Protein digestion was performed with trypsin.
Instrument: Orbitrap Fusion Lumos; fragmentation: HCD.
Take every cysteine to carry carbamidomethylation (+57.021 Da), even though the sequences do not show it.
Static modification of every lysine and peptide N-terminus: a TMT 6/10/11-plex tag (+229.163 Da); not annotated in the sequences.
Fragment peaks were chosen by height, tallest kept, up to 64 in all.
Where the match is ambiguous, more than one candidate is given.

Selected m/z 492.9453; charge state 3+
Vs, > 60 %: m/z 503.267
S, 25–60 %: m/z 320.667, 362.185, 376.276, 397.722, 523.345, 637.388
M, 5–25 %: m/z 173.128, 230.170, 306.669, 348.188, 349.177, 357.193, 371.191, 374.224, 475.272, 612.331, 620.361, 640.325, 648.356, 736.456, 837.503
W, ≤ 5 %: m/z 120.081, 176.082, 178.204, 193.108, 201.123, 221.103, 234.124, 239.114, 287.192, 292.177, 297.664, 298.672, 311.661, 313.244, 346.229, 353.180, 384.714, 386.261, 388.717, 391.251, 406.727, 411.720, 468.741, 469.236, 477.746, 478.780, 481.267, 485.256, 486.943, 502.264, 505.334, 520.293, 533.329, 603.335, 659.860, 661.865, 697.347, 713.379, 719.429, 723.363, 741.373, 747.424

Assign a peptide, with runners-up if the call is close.
GSEHTVNFK, probability 99%

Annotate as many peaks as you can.
376.276 (y1); 523.345 (y2); 637.388 (y3); 736.456 (y4); 837.503 (y5); 287.192 (b1); 374.224 (b2); 503.267 (b3); 640.325 (b4); 320.667 (b4^2); 741.373 (b5); 371.191 (b5^2); 477.746 (b7^2); 505.334 (y2-18); 620.361 (y3-17); 719.429 (y4-17); 478.780 (y6-18^2); 485.256 (b3-18); 311.661 (b4-18^2); 723.363 (b5-18); 362.185 (b5-18^2); 411.720 (b6-18^2); 468.741 (b7-18^2); 469.236 (b7-17^2); 346.229 (a2); 475.272 (a3); 612.331 (a4); 713.379 (a5); 486.943 (precursor-18^3); 173.128 (internal TV-28); 201.123 (internal TV); 221.103 (internal HT-18); 239.114 (internal HT); 120.081 (F immonium); 230.170 (whole tag)

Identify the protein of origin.
Carbonic anhydrase-related protein (Ca8, P28651), residues 127 to 135.